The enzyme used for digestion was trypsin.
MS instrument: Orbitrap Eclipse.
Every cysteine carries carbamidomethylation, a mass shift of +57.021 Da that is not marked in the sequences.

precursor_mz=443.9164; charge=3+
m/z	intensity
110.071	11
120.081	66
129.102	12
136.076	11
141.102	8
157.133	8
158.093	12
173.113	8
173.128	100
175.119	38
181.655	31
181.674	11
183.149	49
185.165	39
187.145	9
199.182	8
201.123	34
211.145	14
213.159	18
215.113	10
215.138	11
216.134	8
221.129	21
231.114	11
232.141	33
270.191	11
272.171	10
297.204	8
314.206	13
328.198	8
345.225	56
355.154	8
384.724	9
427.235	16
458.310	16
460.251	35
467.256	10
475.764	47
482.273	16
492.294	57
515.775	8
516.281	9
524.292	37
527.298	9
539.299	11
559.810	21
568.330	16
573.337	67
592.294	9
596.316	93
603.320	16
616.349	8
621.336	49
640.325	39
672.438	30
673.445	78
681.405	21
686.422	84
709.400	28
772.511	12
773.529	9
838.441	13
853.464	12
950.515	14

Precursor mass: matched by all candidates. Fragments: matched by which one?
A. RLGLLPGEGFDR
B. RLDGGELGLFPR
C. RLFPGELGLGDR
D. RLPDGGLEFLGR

Option D, RLPDGGLEFLGR.

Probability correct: 99%
What each peak is:
120.081: F immonium
158.093: y1-NH3
173.113: y3^2+
175.119: y1
215.113: y2-NH3
232.141: y2
270.191: b2
328.198: y3-NH3
345.225: y3
482.273: b4
492.294: y4
539.299: b5
596.316: b6
603.320: y5-H2O
621.336: y5
681.405: a7
709.400: b7
838.441: b8